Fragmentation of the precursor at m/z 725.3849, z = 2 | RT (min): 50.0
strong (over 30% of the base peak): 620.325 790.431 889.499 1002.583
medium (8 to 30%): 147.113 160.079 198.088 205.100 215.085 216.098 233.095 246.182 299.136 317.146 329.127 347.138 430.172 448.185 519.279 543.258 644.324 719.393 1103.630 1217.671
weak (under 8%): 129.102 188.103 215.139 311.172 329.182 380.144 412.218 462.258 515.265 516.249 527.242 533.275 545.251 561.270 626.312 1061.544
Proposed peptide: MTNTLVAVTGSEVK
Certainty: confident
Mods: none | Monoisotopic mass: 1448.7545 Da | Intensity explained: 88% | Backbone bonds with an ion: 11 of 13 | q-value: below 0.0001 | Observed mass: 1448.755 Da
Peaks accounted for: 129.102 [y1-18] | 147.113 [y1] | 188.103 [TN-28 internal] | 198.088 [TN-18 internal] | 205.100 [a2] | 215.085 [b2-18] | 215.139 [TL internal] | 216.098 [TN internal] | 233.095 [b2] | 246.182 [y2] | 299.136 [TNT-18 internal] | 311.172 [NTL-18 internal] | 317.146 [TNT internal] | 329.127 [b3-18] | 329.182 [NTL internal] | 347.138 [b3] | 430.172 [b4-18] | 448.185 [b4] | 462.258 [y4] | 519.279 [y5] | 533.275 [a5] | 543.258 [b5-18] | 561.270 [b5] | 620.325 [y6] | 719.393 [y7] | 790.431 [y8] | 889.499 [y9] | 1002.583 [y10] | 1103.630 [y11] | 1217.671 [y12]

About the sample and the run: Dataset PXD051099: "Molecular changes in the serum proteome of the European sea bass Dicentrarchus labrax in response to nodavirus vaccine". Source species: Dicentrarchus labrax. The digestion used trypsin. MS/MS acquired on Orbitrap Exploris 480.